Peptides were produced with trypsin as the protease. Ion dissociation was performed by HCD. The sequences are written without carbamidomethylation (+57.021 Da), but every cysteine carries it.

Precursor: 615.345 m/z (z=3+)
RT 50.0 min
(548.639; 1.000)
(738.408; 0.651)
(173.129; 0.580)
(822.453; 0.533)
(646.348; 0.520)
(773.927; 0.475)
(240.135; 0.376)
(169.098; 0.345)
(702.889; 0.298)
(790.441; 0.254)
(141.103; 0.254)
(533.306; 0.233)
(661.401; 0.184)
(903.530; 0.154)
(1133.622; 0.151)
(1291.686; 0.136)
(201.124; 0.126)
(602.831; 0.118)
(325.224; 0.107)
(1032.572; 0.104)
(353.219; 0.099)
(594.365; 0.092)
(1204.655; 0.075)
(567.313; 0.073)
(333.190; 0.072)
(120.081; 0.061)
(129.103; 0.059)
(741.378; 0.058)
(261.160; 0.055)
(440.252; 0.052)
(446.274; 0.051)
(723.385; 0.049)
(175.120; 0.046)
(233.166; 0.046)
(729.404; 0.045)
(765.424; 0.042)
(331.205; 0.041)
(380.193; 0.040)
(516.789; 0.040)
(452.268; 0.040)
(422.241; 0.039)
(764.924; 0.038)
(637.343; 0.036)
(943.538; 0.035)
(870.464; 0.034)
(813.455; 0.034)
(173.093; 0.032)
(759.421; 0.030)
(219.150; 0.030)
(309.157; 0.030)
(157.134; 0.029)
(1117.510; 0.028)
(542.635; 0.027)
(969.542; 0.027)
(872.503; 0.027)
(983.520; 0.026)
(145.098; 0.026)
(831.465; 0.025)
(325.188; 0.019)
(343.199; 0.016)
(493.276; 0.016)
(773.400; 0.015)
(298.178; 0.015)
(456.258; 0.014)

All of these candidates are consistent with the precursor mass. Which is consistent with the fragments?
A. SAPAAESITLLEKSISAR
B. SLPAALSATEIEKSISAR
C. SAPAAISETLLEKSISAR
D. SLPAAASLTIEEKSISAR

B; SLPAALSATEIEKSISAR.

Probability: 99%
Fragment matches: internal-PA-28 (141.10), internal-AT-28 (145.10), internal-PA (169.10), internal-AT (173.09), a2 (173.13), y1 (175.12), b2 (201.12), internal-PAA (240.14), b3 (298.18), y6^2+ (331.21), y3 (333.19), internal-AALS (343.20), internal-LPAA (353.22), b5-18 (422.24), b5 (440.25), y4 (446.27), y8^2+ (452.27), y9^2+ (516.79), y5 (533.31), y16^3+ (548.64), y10^2+ (567.31), y11^2+ (602.83), y12-18^2+ (637.34), y12^2+ (646.35), y6 (661.40), y13^2+ (702.89), y14-18^2+ (729.40), y14^2+ (738.41), y15-18^2+ (764.92), y15-18^2+ isotope (765.42), y15^2+ (773.93), y7 (790.44), y16-18^2+ (813.46), y16^2+ (822.45), y8 (903.53), y9 (1032.57), y10 (1133.62), y11 (1204.66), y12 (1291.69)